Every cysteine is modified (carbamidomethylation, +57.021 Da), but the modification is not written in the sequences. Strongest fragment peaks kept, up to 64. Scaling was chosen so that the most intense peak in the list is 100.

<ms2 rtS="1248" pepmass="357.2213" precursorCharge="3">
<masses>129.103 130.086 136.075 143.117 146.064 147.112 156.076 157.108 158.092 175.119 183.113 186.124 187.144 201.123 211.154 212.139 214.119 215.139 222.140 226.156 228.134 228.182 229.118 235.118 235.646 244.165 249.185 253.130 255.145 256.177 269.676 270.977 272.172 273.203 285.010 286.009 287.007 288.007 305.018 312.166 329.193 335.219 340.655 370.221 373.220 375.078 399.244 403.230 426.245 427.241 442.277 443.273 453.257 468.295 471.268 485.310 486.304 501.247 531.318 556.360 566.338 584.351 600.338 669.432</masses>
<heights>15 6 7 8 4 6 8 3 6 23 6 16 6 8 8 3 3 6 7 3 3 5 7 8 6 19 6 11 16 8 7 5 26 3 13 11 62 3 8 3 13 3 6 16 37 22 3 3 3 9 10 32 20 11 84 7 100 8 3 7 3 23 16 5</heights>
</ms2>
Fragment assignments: 175.12 y1 | 272.17 y2 | 373.22 y3 | 486.30 y4 | 256.18 b2 | 370.22 b3 | 471.27 b4 | 584.35 b5 | 157.11 y1-H2O | 158.09 y1-NH3 | 255.15 y2-NH3 | 468.30 y4-H2O | 453.26 b4-H2O | 566.34 b5-H2O | 228.18 a2 | 443.27 a4 | 556.36 a5 | 186.12 VN-CO internal | 187.14 TL-CO internal | 214.12 VN internal | 215.14 TL internal
Plausible peptides: {"RVNTLITPR": "firm, 99%"}
Elemental formula: C46H84N16O13
Error: +1.6 ppm
Bond coverage: 7 of 8
Species: Dictyostelium discoideum
Neutral mass: 1068.642 Da
Residues the ladder does not order: R1-V2

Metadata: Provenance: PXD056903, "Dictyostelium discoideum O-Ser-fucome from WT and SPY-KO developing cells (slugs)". This sample is of Dictyostelium discoideum origin. Conditions of this sample: strain: AX3; genotype: wild type; treatment: immunoprecipitation with anti-O-Ser-fucose antibody; extract: anti-FOS immunoprecipitate. Digested with trypsin. The measurements used Q Exactive Plus as the mass spectrometer and HCD for fragmentation.